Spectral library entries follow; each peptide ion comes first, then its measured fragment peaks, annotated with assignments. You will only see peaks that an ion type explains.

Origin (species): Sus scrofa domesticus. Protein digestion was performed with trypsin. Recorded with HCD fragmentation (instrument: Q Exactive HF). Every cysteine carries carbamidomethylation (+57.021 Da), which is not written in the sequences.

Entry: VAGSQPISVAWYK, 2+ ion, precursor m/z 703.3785
101.0715	28	imm Q
129.0662	11	int AG
129.1024	10	y(1)-18
136.0758	8	imm Y
143.1181	40	a(2)
145.0609	12	int GS
147.1130	13	y(1)
159.0918	10	imm W
171.1129	54	b(2)
183.1492	15	int PI-28
198.0877	17	int SQ-18
211.1444	7	int PI
216.0981	21	int SQ
228.1345	29	b(3)
255.1085	12	int GSQ-18
273.1191	9	int GSQ
297.1560	17	b(4)-18
298.1786	10	int PIS
310.1766	25	y(2)
315.1653	13	b(4)
344.1573	12	int AGSQ
425.2125	7	b(5)-18
443.2249	8	b(5)
468.2823	17	int PISVA
482.2703	8	y(8)^2
496.2557	25	y(3)
537.2915	10	y(9)-18^2
567.2931	27	y(4)
654.3617	13	int PISVAW
666.3618	9	y(5)
753.3924	27	y(6)
866.4791	7	y(7)
963.5303	100	y(8)
1074.5626	10	y(9)-17
1235.6493	7	y(11)
Estimated confidence: firm

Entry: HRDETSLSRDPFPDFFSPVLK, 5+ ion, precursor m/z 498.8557
185.0923	6	int SP
197.1288	14	int PV
213.0874	38	int DP
228.6628	13	y(4)^2
242.1866	6	y(2)-18
260.1973	28	y(2)
266.1498	5	int SPV-18
269.6226	5	b(4)^2
284.1611	16	int SPV
310.2129	9	int PVL
354.6565	5	b(6)-18^2
359.2654	8	y(3)
360.1563	7	int DPF
363.6626	5	b(6)^2
397.2464	6	int SPVL
399.8589	33	b(10)^3
432.2098	23	b(11)^3
456.3186	48	y(4)
481.2326	9	b(12)^3
541.7719	6	b(9)^2
543.3509	43	y(5)
551.9271	7	b(14)^3
590.7767	7	b(10)-17^2
599.2848	66	b(10)^2
647.8111	39	b(11)^2
690.4200	19	y(6)
721.3453	79	b(12)^2
726.3141	5	b(6)
818.3759	5	b(14)-18^2
827.3851	100	b(14)^2
837.4882	6	y(7)
900.9205	10	b(15)^2
Estimated confidence: firm

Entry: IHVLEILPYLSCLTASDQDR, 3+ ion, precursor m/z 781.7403
175.1193	25	y(1)
233.1288	23	int PY-28
243.1339	5	int LE
248.0706	10	int SC
251.1507	27	b(2)
261.1236	24	int PY
350.2196	30	b(3)
374.2076	12	int LPY
401.1797	5	y(3)-17
418.2054	34	y(3)
458.2897	11	b(8)^2
461.2418	7	int PYLS
463.3035	11	b(4)
479.2613	8	int HVLE
533.2306	13	y(4)
592.3466	37	b(5)
620.2634	43	y(5)
677.4370	9	a(6)
691.3010	56	y(6)
705.4302	86	b(6)
790.5239	6	a(7)
792.3489	100	y(7)
800.5048	5	b(7)-18
818.5153	84	b(7)
905.4315	41	y(8)
1065.4636	28	y(9)
1078.6309	26	b(9)
1152.4960	42	y(10)
1265.5796	11	y(11)
1525.7054	7	y(13)
Estimated confidence: firm